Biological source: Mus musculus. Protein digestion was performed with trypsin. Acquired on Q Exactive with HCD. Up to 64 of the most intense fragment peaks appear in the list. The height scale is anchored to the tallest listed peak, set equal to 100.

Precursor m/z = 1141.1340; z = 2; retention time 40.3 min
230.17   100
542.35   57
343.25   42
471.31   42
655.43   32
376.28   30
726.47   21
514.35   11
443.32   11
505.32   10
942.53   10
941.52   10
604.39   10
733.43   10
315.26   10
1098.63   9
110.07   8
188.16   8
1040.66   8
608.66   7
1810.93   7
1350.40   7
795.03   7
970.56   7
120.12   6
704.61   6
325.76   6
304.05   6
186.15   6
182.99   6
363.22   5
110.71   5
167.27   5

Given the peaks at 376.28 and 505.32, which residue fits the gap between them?
They sit 129.04 apart, and that matches glutamate (E) (residue mass 129.04).

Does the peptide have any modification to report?
Yes, report a TMT 6/10/11-plex tag on the N-terminus and a TMT 6/10/11-plex tag on K17.

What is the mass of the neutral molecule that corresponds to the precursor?
That works out to 2280.253 Da: (m/z − 1.00728) × 2.

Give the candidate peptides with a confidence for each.
[+229.1629]-LQALANEQAATAHEVEK[+229.1629]
Confidence in the match: high
Also possible: none in contention

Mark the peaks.
ion	m/z
immonium H	110.07
intact tag	230.17
a(1)	315.26
b(1)	343.25
y(1)	376.28
a(2)	443.32
b(2)	471.31
y(2)	505.32
a(3)	514.35
b(3)	542.35
y(3)	604.39
b(4)	655.43
b(5)	726.47
y(4)	733.43
y(6)	941.52
y(6) M+1	942.53

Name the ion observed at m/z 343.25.
The signal at m/z 343.25 corresponds to b(1), namely the first residue (L), charge 1+.

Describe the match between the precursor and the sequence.
The theoretical value, m/z 1141.1313, yields a relative error of +2.4 ppm.

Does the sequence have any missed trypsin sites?
None were missed.

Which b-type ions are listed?
b1, b2, b3, b4 and b5.